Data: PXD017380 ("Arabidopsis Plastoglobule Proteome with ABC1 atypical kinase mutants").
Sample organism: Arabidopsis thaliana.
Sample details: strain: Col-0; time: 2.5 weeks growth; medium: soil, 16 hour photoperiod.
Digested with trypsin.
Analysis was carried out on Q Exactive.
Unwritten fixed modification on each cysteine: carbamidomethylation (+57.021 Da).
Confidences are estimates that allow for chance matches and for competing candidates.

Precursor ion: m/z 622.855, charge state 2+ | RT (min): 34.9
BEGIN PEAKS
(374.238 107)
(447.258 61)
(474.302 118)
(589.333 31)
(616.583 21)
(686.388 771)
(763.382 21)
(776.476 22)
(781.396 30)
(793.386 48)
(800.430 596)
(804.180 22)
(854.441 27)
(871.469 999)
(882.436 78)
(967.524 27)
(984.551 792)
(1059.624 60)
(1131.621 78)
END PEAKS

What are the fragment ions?
474.302 → y(4)
589.333 → y(5)
686.388 → y(6)
800.430 → y(7)
854.441 → y(8)-NH3
871.469 → y(8)
967.524 → y(9)-NH3
984.551 → y(9)
1131.621 → y(10)

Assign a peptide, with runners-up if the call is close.
LFIANPDLVSR
How sure: near certain, 99%
Alternatives: n/a

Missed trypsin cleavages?
No, none.

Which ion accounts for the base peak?
m/z: 871.469 | Ion: y(8) | Description: the last 8 residues (ANPDLVSR), charge 1+

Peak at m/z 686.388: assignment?
m/z 686.388 is identified as y(6), representing the last 6 residues (PDLVSR), charge 1+.

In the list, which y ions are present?
y4, y5, y6, y7, y8, y9 and y10.